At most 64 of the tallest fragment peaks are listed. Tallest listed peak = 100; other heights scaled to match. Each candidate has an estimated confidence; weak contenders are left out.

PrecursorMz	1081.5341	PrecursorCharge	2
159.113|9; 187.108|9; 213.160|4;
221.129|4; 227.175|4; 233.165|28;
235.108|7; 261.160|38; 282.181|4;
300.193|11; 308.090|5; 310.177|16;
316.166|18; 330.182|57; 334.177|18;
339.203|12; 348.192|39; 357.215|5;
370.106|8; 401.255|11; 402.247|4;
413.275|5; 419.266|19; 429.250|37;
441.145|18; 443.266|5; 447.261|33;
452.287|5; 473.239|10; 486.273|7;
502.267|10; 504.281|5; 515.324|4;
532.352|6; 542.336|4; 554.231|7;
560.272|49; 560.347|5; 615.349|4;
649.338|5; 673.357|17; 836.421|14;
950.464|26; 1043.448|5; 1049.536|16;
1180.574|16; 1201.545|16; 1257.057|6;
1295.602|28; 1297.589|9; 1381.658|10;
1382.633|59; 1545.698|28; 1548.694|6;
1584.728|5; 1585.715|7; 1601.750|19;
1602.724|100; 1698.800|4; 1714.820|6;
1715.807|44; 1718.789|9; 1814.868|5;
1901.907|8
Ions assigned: y2 +YK (310.177); y3 +Y (473.239); y4 +S (560.272); y5 +I (673.357); y6 +Y (836.421); y7 +N (950.464); y8 +V (1049.536); y9 +M (1180.574); y10 +N(deam) (1295.602); y11 +S (1382.633); y12 +Y (1545.698); y13 +G (1602.724); y14 +L (1715.807); y15 +V (1814.868); y16 +S (1901.907); b2 +IF (261.160); b3 +S (348.192); b4 +V (447.261); b5 +L (560.347); b3-H2O (330.182); b4-H2O (429.250); b5-H2O (542.336); a2 (233.165); a4 (419.266); a5 (532.352); int. SV-CO (159.113); int. SV (187.108); int. VL (213.160); int. FS (235.108); int. SVL-H2O (282.181); int. SVL (300.193); int. FSV-H2O (316.166); int. FSV (334.177); int. SVLG (357.215)
Top candidate: IFSVLGYSN(deam)MVNYISYYK [0.99]
Mass error: +4.4 ppm | Explained intensity: 77% | Cleavages seen: 15 of 17 | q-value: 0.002 | Species: Ixodes scapularis | Neutral mass: 2161.054 Da

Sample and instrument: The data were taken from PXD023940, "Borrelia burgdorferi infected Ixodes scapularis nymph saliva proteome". Peptides were generated by digestion with trypsin. Analysis was carried out on Q Exactive.